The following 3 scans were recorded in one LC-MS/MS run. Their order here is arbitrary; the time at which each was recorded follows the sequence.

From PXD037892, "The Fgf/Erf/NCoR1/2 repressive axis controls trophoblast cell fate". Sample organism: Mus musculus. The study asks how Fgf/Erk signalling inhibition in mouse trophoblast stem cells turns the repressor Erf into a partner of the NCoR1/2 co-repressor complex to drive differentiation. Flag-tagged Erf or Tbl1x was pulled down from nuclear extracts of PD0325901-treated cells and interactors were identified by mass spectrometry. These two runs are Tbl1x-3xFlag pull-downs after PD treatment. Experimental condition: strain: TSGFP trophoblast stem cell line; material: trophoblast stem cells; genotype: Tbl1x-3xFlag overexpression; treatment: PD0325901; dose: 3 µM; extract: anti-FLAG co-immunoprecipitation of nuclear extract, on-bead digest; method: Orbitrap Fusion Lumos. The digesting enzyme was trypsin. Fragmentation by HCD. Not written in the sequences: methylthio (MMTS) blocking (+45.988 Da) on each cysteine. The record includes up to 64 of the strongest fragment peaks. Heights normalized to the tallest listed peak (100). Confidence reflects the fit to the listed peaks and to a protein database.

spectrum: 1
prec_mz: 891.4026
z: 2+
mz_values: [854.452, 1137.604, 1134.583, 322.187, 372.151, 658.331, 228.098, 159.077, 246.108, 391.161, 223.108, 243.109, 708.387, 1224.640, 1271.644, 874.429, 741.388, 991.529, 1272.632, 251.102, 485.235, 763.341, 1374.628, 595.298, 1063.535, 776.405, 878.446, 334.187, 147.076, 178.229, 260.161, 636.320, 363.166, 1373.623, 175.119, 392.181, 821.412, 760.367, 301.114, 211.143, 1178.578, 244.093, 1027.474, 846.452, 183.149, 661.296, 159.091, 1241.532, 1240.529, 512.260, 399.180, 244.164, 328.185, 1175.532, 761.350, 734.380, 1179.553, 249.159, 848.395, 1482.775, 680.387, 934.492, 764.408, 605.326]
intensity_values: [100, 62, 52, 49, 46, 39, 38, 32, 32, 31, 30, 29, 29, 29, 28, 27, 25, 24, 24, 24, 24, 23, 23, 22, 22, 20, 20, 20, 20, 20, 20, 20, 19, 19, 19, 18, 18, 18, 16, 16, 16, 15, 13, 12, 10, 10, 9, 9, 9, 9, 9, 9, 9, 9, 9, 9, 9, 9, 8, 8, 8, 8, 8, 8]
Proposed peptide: SASYCSPSVPVHFNIQ, 99%
Assignments:
854.452 → y7
1137.604 → y10
658.331 → y5
228.098 → b3-H2O
159.077 → b2
246.108 → b3
391.161 → b4-H2O
708.387 → internal-PVHFNI
1224.640 → y11
1374.628 → y12 13C
595.298 → internal-PVHFN
334.187 → internal-PVH
147.076 → y1
260.161 → y2
1373.623 → y12
512.260 → internal-HFNI
399.180 → internal-HFN
Elution time: 141.0 minutes

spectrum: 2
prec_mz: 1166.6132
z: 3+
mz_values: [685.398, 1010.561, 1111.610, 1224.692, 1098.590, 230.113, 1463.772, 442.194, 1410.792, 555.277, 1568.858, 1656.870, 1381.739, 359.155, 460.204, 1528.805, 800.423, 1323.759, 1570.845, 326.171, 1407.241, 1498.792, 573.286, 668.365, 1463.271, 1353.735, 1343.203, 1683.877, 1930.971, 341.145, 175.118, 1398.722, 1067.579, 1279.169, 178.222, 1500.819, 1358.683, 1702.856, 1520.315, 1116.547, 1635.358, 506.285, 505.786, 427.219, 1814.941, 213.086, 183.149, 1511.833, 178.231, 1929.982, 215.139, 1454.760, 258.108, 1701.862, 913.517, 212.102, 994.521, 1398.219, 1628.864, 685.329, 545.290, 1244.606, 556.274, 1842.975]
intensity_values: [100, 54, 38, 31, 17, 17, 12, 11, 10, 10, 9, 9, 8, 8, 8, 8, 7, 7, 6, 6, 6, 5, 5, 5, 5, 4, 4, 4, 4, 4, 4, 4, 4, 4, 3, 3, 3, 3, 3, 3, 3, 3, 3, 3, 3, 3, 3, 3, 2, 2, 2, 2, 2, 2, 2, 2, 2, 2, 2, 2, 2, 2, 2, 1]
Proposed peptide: TQETILQQRPSVFQGTN(+0.98)GTSVITPLDPTAQLR, 99%
Assignments:
685.398 → y6
1010.561 → y9
1111.610 → y10
1224.692 → y11
1098.590 → b9
230.113 → b2
1463.772 → y27++ 13C
442.194 → b4-H2O
1410.792 → y13
555.277 → b5-H2O
1568.858 → y15
1656.870 → b14
1381.739 → b12
359.155 → b3
460.204 → b4
1528.805 → b13
800.423 → y7
1323.759 → y12
326.171 → internal-PLD
573.286 → b5
668.365 → b6-H2O
1463.271 → y27++
1683.877 → y16
1930.971 → b17 13C
341.145 → b3-H2O
175.118 → y1
1398.722 → b26-H2O++ 13C
1500.819 → a13
506.285 → y9++ 13C
505.786 → y9++
427.219 → internal-TPLD
1814.941 → b16
213.086 → b2-NH3
1511.833 → y14
1929.982 → b17
215.139 → internal-TI
1454.760 → y27-NH3++
258.108 → internal-QE
913.517 → y8
212.102 → b2-H2O
1398.219 → b26-H2O++
1628.864 → a14
545.290 → a5
Elution time: 151.0 minutes

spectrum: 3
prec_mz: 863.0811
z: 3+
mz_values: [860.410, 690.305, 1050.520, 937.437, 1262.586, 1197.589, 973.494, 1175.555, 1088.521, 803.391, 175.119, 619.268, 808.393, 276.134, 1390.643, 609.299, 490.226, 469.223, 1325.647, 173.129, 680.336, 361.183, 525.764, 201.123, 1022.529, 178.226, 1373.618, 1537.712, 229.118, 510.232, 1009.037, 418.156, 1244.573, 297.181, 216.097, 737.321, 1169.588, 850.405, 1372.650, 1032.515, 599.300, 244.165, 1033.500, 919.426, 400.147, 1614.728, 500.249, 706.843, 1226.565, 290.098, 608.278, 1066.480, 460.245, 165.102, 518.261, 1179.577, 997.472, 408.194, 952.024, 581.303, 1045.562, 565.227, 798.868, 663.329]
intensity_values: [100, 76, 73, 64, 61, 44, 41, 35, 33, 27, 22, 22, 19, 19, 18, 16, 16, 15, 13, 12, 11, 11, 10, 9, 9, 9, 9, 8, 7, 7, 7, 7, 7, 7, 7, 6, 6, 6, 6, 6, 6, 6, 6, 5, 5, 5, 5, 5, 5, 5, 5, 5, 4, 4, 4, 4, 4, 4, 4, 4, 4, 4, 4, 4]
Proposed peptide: SIGDHVAQELFQSSDLGIAEEADR, 99%
Assignments:
860.410 → y8
690.305 → y6
1050.520 → b10
937.437 → b9
1262.586 → y12
1197.589 → b11
973.494 → y9
1175.555 → y11
1088.521 → y10
803.391 → y7
175.119 → y1
619.268 → y5
808.393 → b8
276.134 → internal-FQ
1390.643 → y13
609.299 → b6
490.226 → y4
469.223 → b9++
1325.647 → b12
173.129 → a2
680.336 → b7
361.183 → y3
525.764 → b10++
201.123 → b2
1022.529 → a10
1373.618 → y13-NH3
1537.712 → y14
229.118 → internal-DL
510.232 → b5
418.156 → internal-QSSD
1244.573 → y12-H2O
216.097 → internal-QS
1169.588 → a11
1032.515 → b10-H2O
599.300 → b11++
1033.500 → b10-NH3
919.426 → b9-H2O
1614.728 → b15
706.843 → b13++
290.098 → internal-SSD
518.261 → internal-QELF
1179.577 → b11-H2O
581.303 → a6
798.868 → b15-H2O++
663.329 → b12++
Elution time: 154.2 minutes